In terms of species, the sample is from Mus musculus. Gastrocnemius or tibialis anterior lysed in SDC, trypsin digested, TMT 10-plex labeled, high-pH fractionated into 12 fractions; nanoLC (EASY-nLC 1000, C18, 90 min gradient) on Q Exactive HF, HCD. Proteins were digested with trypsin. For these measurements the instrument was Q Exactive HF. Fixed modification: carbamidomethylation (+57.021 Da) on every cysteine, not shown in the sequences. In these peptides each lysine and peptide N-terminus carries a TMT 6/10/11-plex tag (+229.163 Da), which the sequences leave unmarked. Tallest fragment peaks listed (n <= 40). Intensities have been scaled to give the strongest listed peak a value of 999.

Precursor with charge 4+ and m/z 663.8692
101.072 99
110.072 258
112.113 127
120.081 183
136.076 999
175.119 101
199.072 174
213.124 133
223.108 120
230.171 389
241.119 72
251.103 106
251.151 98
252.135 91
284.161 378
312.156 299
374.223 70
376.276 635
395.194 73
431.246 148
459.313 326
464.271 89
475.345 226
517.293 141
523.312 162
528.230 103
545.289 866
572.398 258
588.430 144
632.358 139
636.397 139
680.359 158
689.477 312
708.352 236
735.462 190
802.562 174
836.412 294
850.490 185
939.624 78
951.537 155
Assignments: 136.08: Imm-Y, 545.29: b4+, 376.28: y1+, 230.17: tag ion, 689.48: y4+, 836.41: b6+, 110.07: Imm-H, 708.35: b5+, 475.35: y2+, 802.56: y5+, 680.36: a5+, 431.25: b3+, 588.43: y3+, 517.29: a4+, 223.11: SY-CO internal, 251.10: SY internal, 101.07: Imm-Q, 251.15: HL internal, 939.62: y6+, 374.22: b2+
Plausible peptides: {"SGGNYQISYLENSAHLTIVK": 0.99}
Precursor mass error: +5.7 ppm | Explained intensity: 62% | Cleavages seen: 11 of 19 | Protein match: Titin (Ttn, A2ASS6) | Residues the ladder does not order: S1-G2, I7-A14